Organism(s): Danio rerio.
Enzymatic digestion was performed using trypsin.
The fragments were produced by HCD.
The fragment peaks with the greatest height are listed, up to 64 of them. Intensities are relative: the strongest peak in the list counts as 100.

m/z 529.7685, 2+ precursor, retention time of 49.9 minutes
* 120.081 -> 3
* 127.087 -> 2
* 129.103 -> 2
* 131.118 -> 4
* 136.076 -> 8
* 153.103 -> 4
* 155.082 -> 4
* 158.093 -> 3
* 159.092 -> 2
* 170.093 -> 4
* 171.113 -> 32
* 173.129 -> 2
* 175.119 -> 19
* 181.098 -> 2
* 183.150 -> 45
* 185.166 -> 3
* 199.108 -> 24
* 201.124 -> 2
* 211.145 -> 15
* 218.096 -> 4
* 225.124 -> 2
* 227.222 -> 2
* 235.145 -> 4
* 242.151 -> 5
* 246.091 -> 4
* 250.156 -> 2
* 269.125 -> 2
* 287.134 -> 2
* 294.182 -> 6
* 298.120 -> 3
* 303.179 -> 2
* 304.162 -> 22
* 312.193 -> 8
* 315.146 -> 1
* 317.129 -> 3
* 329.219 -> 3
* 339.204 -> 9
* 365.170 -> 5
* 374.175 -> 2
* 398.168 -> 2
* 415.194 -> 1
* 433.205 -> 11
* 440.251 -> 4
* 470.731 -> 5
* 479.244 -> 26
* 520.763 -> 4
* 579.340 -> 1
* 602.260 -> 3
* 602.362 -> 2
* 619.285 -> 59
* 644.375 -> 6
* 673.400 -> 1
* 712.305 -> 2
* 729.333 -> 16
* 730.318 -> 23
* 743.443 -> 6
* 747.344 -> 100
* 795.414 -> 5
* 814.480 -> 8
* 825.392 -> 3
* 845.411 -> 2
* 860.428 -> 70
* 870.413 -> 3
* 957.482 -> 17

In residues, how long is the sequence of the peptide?
Residue count: 8.

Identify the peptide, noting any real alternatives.
TPIQWEER
Estimated confidence: firm
Alternative assignments: n/a

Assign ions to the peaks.
y1+ 175.119
y2+ 304.162
y3+ 433.205
y4+ 619.285
y5+ 747.344
y5++ 374.175
y6+ 860.428
y7+ 957.482
y7++ 479.244
b2+ 199.108
b3+ 312.193
b4+ 440.251
y1-NH3+ 158.093
y2-NH3+ 287.134
y3-H2O+ 415.194
y4-NH3+ 602.260
y5-H2O+ 729.333
y5-NH3+ 730.318
y5-H2O++ 365.170
y7-NH3++ 470.731
b2-H2O+ 181.098
b3-H2O+ 294.182
a2+ 171.113
precursor-H2O++ 520.763
int PI-CO 183.150
int PI 211.145
int IQ 242.151
int QW 315.146
int PIQ 339.204
imm. W 159.092

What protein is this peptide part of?
Isocitrate dehydrogenase [NAD] subunit, mitochondrial (idh3a, Q6NV33), residues 58 to 65.

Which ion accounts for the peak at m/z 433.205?
The peak at m/z 433.205 is assigned to y3+, which represents the last 3 residues (EER), charge 1+.

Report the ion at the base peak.
The ion at m/z 747.344 is y5+, corresponding to the last 5 residues (QWEER), charge 1+.

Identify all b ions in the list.
b2, b3 and b4.